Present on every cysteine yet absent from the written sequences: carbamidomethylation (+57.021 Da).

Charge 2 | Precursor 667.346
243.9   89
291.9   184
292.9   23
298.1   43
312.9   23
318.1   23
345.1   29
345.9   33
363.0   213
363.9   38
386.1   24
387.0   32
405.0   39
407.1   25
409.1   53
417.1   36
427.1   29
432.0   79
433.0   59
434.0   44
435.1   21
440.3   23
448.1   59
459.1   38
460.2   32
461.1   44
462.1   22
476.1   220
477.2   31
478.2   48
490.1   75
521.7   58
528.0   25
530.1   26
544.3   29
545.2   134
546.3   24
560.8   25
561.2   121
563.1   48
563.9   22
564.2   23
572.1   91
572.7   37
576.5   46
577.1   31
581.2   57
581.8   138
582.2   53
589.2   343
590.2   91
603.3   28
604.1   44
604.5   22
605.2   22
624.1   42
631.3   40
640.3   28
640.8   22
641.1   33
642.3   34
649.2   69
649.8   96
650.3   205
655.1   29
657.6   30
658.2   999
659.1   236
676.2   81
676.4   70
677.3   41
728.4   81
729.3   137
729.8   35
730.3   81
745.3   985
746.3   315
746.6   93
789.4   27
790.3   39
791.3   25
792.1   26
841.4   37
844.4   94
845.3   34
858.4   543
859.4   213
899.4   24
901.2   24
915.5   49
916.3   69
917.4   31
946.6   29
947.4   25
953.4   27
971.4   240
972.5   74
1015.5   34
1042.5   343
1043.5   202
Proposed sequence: YQALLSPAGSNGR, probability 0.99
Modified residues: none
Bond coverage: 7 of 12
Observed mass: 1332.677 Da
Order not shown by the fragments: Y1-Q2, G9-R13
Peak assignments: y8 at 745.3; y9 at 858.4; b5 at 589.2; y11 at 1042.5; y8 M+1 at 746.3; y10 at 971.4; b4 at 476.1; b3 at 363.0; y9 M+1 at 859.4; y11 M+1 at 1043.5; b2 at 291.9; y6 at 561.2; b8 at 844.4; b5-NH3 at 572.1; b5 M+1 at 590.2; b6 at 676.2; y5 at 490.1; y10 M+1 at 972.5; b4-NH3 at 459.1; b3 M+1 at 363.9; b8 M+1 at 845.3; b4 M+1 at 477.2; b3-H2O at 345.1; y7-H2O at 640.3

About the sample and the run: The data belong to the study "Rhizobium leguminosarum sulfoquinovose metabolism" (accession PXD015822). Derived from Rhizobium cf. leguminosarum. Sample conditions: material: whole cell lysate; treatment: sulfoquinovose. The peptides result from digestion with trypsin. These are CID spectra acquired on LTQ Orbitrap Elite. Expect fragment mass errors of up to 0.5 m/z.